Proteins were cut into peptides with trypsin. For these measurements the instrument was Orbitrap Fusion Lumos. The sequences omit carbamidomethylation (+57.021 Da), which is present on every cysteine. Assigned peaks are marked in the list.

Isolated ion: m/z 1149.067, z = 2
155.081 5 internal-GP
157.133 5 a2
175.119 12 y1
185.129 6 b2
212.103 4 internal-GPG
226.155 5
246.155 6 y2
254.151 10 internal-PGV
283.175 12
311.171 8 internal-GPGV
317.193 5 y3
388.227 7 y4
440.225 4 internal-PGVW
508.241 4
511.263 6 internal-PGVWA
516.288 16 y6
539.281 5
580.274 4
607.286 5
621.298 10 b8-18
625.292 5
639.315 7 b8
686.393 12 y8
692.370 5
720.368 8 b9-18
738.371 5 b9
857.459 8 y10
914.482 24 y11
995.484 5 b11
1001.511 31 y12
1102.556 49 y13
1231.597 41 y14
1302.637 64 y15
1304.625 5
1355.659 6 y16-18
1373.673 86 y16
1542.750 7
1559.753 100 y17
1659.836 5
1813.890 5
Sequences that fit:
#1 LAAGDGPGVWAAETSGGNGLGAAAAR [99%]
Modifications: none
Chemical formula: C97H153N31O34
Calculated mass: 2296.1196 Da
Bond coverage: 16 of 25
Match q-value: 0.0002
Residues the ladder does not order: L1-A2, A3-G8, G17-N18, G19-L20, G21-A22